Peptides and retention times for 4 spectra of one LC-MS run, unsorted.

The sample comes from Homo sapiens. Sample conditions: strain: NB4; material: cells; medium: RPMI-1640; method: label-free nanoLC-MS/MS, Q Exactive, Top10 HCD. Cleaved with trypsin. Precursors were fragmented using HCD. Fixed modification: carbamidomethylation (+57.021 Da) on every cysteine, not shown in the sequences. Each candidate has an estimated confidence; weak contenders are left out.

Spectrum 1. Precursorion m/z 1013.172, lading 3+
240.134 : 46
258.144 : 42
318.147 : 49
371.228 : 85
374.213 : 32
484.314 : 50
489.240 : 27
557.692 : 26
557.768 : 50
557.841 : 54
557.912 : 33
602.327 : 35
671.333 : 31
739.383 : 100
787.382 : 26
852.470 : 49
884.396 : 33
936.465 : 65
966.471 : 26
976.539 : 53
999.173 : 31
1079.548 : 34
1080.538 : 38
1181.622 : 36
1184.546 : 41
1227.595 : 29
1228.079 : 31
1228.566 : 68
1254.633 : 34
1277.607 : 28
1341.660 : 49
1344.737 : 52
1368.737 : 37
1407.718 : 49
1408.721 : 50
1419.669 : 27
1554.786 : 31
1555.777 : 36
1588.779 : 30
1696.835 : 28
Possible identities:
1) [Carbamyl]-TLLIVSHDQGFLDDVCTDIIHLDAQR [99%]
Peak annotations:
b2-18 240.13
b2 258.14
b3 371.23
y3 374.21
b4 484.31
y4 489.24
y5 602.33
y11^2 671.33
y6 739.38
y7 852.47
y10 1181.62
y20^2 1184.55
y21^2 1228.08
b11 1254.63
y22^2 1277.61
y11 1341.66
y13 1555.78
b15 1696.84
Retention time: 111.9 min

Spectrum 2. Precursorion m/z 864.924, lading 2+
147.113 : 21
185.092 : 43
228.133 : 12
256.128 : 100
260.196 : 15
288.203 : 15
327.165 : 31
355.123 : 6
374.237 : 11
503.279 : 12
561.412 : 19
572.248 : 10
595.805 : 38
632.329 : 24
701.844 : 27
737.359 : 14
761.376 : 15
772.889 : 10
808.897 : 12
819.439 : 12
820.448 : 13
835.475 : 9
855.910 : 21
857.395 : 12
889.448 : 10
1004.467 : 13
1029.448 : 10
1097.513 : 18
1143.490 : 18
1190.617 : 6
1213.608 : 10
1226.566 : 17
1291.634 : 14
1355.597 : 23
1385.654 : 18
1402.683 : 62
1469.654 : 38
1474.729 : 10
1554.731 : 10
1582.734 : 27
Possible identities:
1) [Acetyl]-AAAAPDSRVSEEENLK [99%]
Peak annotations:
y1 147.11
b2 185.09
a3 228.13
b3 256.13
y2 260.20
b4 327.17
y3 374.24
y4 503.28
y10^2 595.81
y5 632.33
y12^2 701.84
y13^2 737.36
y6 761.38
y14^2 772.89
p-18^2 855.91
b11 1097.51
y10 1190.62
b12 1226.57
b13 1355.60
y12-17 1385.65
y12 1402.68
b14 1469.65
a15 1554.73
b15 1582.73
Retention time: 50.3 min

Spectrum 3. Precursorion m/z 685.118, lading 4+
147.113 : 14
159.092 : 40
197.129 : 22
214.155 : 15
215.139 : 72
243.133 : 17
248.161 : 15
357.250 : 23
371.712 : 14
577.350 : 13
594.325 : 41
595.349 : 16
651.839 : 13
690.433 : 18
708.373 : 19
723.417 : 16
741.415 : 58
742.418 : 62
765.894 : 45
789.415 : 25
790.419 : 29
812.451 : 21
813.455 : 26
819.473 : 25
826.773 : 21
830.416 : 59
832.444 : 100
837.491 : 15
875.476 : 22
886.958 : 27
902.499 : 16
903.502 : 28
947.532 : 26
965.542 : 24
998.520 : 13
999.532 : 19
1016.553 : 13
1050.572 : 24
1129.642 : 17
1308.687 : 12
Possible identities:
1) EIPRVLEQLEDLDSRVLYYSATK [99%]
Peak annotations:
y1 147.11
a2 215.14
b2 243.13
y2 248.16
b5-18 577.35
y10^2 594.33
y11^2 651.84
b6-18 690.43
int(PRVLEQ) 723.42
y13^2 765.89
b7-18 819.47
y14^2 830.42
y21^3 832.44
b7 837.49
y15^2 886.96
b8-18 947.53
b8 965.54
Retention time: 99.7 min

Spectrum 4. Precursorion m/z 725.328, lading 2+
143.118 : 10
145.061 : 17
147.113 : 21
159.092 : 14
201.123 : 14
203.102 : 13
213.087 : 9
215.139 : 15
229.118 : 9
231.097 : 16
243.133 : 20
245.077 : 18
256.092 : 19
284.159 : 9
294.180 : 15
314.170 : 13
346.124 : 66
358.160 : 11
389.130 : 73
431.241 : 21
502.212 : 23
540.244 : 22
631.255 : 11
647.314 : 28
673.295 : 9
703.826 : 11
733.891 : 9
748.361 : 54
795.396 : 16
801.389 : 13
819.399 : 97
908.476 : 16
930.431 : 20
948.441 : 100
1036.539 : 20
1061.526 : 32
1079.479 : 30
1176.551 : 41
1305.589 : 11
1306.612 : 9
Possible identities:
1) [Carbamyl]-TEDLEATSEHFK [99%]
Peak annotations:
b1 145.06
y1 147.11
int(DL-28) 201.12
int(LE-28) 215.14
int(DL) 229.12
int(LE) 243.13
int(ED) 245.08
b2-18 256.09
y2 294.18
int(LEA) 314.17
int(EDL) 358.16
b3 389.13
y3 431.24
b4 502.21
b5 631.26
y5 647.31
y6 748.36
y7-18 801.39
y7 819.40
y8-18 930.43
y8 948.44
y9 1061.53
y10 1176.55
y11 1305.59
Retention time: 60.4 min